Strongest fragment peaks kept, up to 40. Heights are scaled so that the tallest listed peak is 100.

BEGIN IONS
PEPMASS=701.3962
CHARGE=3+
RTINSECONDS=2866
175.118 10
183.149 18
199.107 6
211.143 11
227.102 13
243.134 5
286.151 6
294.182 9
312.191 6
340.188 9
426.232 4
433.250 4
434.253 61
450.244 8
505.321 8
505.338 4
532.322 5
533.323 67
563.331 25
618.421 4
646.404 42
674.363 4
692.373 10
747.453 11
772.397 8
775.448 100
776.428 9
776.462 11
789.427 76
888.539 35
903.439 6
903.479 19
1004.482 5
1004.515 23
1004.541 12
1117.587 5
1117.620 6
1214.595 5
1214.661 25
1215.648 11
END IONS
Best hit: [iTRAQ8plex]-EVIELPLTNPELFQR, 99%
Chemical formula: C89[13C]7H156N23[15N]O28
Precursor error: -2.8 ppm
Matched intensity: 90%
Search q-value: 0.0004
Organism: Felis catus
Neutral mass: 2101.167 Da
Peaks accounted for:
m/z 175.118: y1 +R
m/z 450.244: y3 +FQ
m/z 563.331: y4 +L
m/z 692.373: y5 +E
m/z 789.427: y6 +P
m/z 903.479: y7 +N
m/z 1004.515: y8 +T
m/z 1117.587: y9 +L
m/z 1214.661: y10 +P
m/z 434.253: b1 +[iTRAQ8plex]-E
m/z 533.323: b2 +V
m/z 646.404: b3 +I
m/z 775.448: b4 +E
m/z 888.539: b5 +L
m/z 286.151: y2-NH3
m/z 674.363: y5-H2O
m/z 772.397: y6-NH3
m/z 776.428: y13-H2O^2
m/z 505.321: a2
m/z 618.421: a3
m/z 747.453: a4
m/z 183.149: int. LP-CO
m/z 199.107: int. PE-CO
m/z 211.143: int. LP
m/z 227.102: int. PE
m/z 243.134: int. IE
m/z 294.182: int. PLT-H2O
m/z 312.191: int. PLT
m/z 340.188: int. ELP
m/z 426.232: int. PLTN

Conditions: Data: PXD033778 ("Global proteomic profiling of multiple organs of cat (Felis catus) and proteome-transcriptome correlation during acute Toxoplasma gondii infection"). Organism(s): Felis catus. Sample conditions: time: 7 days post-infection. Peptides were generated by digestion with trypsin. The instrument in this experiment was TripleTOF 5600.